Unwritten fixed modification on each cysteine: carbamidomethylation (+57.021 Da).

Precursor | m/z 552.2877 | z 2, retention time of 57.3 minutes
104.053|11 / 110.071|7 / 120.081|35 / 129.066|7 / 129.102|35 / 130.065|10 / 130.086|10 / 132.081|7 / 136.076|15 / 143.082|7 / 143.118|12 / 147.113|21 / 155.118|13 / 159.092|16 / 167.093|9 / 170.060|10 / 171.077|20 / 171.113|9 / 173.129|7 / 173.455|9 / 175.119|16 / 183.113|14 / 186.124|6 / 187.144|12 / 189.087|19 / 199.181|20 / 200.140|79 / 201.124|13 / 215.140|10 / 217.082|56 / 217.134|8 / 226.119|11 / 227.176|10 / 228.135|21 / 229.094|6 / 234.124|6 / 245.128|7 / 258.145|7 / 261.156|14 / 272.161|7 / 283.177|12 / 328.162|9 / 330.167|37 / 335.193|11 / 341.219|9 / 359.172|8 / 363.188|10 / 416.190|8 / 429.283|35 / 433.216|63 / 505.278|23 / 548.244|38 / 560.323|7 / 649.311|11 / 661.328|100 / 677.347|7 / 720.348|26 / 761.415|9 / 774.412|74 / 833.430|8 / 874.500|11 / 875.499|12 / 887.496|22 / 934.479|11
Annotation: 175.119 [y1+] | 189.087 [a2+] | 217.082 [b2+] | 330.167 [b3+] | 416.190 [y4-NH3+] | 433.216 [y4+] | 548.244 [y5+] | 661.328 [y6+] | 774.412 [y7+] | 887.496 [y8+]
Candidate: TDIILDNGSR (high)
Calculated monoisotopic mass: 1102.5619 Da
Matched intensity: 37%
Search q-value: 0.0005
Protein match: DNA topoisomerase 1 (topA, D5RCN1)
Residues: 643-652
Species: Fusobacterium nucleatum
Measured neutral mass: 1102.561 Da

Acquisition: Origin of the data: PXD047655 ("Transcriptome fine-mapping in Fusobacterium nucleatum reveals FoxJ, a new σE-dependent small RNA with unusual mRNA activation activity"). Sample from Fusobacterium nucleatum subsp. nucleatum ATCC 23726. Gel band excision with in-gel trypsin digestion, or reduction/alkylation, acetone precipitation, Lys-C/trypsin digestion of total protein; nanoLC-MS/MS on Orbitrap Fusion ETD with EASY-nLC 1000; MaxQuant label-free quantification. Conditions of this sample: strain: ATCC 23726; material: cells; genome: NZ_CP028109.1. Digestion of the proteins employed trypsin. These are HCD spectra acquired on Orbitrap Fusion.